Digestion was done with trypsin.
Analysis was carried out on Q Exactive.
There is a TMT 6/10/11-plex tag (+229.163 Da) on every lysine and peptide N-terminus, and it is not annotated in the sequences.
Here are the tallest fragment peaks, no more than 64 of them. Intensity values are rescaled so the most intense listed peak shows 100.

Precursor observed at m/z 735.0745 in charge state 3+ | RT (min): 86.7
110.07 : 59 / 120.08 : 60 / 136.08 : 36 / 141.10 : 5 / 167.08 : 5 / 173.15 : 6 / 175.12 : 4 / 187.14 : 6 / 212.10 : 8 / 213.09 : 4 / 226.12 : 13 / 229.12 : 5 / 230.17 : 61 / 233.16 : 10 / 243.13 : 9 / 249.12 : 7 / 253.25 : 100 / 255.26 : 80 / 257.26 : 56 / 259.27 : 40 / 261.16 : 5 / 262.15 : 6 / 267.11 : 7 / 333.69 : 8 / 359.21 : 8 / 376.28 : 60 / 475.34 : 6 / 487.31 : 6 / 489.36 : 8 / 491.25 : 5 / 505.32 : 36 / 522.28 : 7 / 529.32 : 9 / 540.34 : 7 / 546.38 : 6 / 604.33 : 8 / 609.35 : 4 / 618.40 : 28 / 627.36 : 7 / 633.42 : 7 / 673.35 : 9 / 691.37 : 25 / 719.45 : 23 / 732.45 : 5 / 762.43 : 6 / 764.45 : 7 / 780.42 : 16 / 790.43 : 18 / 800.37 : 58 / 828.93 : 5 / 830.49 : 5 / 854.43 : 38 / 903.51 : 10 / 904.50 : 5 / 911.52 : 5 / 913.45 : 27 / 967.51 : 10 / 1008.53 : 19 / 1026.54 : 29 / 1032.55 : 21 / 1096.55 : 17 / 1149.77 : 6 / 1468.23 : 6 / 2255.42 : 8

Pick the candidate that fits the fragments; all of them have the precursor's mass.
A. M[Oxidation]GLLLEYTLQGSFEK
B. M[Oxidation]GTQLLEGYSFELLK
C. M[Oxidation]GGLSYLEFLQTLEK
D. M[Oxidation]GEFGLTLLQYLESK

The peptide is M[Oxidation]GGLSYLEFLQTLEK (C).

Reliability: 0.99
Explained peaks: [(230.17, "tag ion"), (376.28, "y_1"), (120.08, "imm F"), (854.43, "b_6"), (505.32, "y_2"), (136.08, "imm Y"), (618.40, "y_3"), (691.37, "b_5"), (719.45, "y_4"), (1032.55, "b_8-CH4SO"), (790.43, "b_6-CH4SO"), (1096.55, "b_8"), (967.51, "b_7"), (903.51, "b_7-CH4SO"), (673.35, "b_5-H2O"), (604.33, "b_4"), (627.36, "b_5-CH4SO"), (540.34, "b_4-CH4SO"), (487.31, "y_2-H2O"), (491.25, "b_3"), (830.49, "y_5-NH3")]
Probable co-eluting peptide: EYYDLLHEFMSAVK, charge 3, m/z 735.06; its peaks: y_2 475.34, b_2 522.28, y_3 546.38, y_4 633.42, y_5 764.45, b_4 800.37, y_6 911.52, b_5 913.45, b_6 1026.54